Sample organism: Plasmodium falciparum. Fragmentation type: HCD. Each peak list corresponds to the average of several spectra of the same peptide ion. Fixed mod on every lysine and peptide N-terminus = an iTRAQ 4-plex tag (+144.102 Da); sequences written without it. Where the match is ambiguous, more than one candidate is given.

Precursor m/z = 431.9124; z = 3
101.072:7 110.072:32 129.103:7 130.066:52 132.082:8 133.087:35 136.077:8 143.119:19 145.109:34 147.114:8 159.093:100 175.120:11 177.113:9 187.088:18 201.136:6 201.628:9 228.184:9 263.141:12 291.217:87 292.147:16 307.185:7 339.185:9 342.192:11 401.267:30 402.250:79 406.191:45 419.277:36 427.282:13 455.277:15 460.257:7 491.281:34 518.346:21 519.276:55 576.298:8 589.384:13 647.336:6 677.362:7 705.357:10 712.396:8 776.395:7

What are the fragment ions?
* 291.217 = y1 +K
* 419.277 = y2 +Q
* 518.346 = y3 +V
* 589.384 = y4 +A
* 292.147 = b1 +M(ox)
* 406.191 = b2 +N
* 519.276 = b3 +L
* 705.357 = b4 +W
* 776.395 = b5 +A
* 401.267 = y2-H2O
* 402.250 = y2-NH3
* 201.628 = y2-NH3(2+)
* 342.192 = b2-CH4SO
* 455.277 = b3-CH4SO
* 712.396 = b5-CH4SO
* 491.281 = a3
* 677.362 = a4
* 101.072 = immonium Q
* 159.093 = immonium W
* 145.109 = cleaved tag

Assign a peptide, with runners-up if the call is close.
M(ox)NLWAVQK
Match confidence: near certain, 99%

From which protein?
Adenosine deaminase (ADA, Q8IJA9), residues 344 to 351.